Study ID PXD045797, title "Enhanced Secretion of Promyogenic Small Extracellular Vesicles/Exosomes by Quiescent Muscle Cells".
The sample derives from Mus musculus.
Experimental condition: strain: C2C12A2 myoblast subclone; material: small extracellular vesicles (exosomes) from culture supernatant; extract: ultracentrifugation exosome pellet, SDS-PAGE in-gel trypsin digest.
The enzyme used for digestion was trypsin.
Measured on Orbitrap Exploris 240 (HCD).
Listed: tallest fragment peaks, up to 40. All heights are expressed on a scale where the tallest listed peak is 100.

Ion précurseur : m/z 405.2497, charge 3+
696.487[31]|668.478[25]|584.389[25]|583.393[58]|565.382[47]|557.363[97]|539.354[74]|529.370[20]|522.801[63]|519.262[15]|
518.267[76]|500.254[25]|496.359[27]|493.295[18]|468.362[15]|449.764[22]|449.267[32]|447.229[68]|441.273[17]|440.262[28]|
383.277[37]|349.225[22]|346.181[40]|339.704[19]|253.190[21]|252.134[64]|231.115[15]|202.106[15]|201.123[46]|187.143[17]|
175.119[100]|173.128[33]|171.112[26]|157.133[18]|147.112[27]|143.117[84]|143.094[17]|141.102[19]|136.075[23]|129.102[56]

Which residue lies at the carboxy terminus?
Arginine, i.e. R.

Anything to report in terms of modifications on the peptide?
No, none.

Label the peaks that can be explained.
{"y1": 175.12, "y5": 518.27, "y4": 447.23, "b5": 583.39, "b5-H2O": 565.38, "y3": 346.18, "b3": 383.28, "b6": 696.49, "b4": 496.36, "y5-H2O": 500.25, "a6": 668.48, "a4": 468.36}

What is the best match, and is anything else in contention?
RILISLATGNR, 99%

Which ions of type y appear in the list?
y1, y3, y4 and y5.

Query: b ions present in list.
b3, b4, b5 and b6.

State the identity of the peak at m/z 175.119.
The peak at m/z 175.119 comes from y1, that is, the last residue (R), charge 1+.

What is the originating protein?
Annexin A6 (Anxa6, P14824), residues 499 to 509 (shared; other genes: 1).